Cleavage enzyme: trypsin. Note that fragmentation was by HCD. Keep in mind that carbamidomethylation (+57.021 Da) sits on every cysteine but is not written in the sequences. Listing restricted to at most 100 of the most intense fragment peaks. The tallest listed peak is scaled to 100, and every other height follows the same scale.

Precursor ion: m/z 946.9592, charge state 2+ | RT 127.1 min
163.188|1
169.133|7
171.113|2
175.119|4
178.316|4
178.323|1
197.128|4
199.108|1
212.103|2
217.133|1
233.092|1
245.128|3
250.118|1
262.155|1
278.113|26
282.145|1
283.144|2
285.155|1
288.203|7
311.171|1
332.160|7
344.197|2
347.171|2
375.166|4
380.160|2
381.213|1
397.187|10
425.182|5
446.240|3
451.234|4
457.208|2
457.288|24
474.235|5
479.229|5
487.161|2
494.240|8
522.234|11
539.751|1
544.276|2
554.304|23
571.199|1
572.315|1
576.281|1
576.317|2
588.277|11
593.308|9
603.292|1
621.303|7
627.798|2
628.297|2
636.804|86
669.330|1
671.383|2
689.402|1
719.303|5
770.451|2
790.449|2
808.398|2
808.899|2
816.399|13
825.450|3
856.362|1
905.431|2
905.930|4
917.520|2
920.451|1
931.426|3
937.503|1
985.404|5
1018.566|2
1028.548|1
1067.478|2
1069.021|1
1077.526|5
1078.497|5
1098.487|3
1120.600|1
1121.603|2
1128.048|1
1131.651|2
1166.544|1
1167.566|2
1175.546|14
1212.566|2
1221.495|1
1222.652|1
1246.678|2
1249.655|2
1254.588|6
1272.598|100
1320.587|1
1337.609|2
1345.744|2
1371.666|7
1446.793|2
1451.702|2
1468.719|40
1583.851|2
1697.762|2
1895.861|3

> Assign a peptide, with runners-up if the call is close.
GGYFPVPPFDFDHEIR
How sure: 90%

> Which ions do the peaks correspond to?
{"1272.598": "y_10", "636.804": "y_10^2", "1468.719": "y_12", "278.113": "b_3", "554.304": "y_4", "1175.546": "y_9", "816.399": "y_6", "522.234": "b_5", "588.277": "y_9^2", "397.187": "a_4", "593.308": "a_6", "494.240": "a_5", "169.133": "internal PV-CO", "1371.666": "y_11", "288.203": "y_2", "621.303": "b_6", "1254.588": "y_10-H2O", "425.182": "b_4", "1078.497": "y_8", "719.303": "internal PPFDFD", "197.128": "internal PV", "175.119": "y_1", "931.426": "y_7", "245.128": "internal FP", "457.208": "internal PPFD", "344.197": "internal FPV", "628.297": "y_10-NH3^2", "808.899": "y_13^2 M+1", "627.798": "y_10-H2O^2", "1451.702": "y_12-NH3", "808.398": "y_13^2", "669.330": "y_5", "250.118": "a_3", "539.751": "y_8^2", "217.133": "internal FP-CO", "603.292": "b_6-H2O"}

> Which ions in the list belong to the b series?
b3, b4, b5 and b6.

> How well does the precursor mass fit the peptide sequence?
Compared with the calculated m/z (946.9519), the error amounts to +7.7 ppm.

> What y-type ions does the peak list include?
y1, y2, y4, y5, y6, y7, y8, y9, y10, y11, y12 and y13.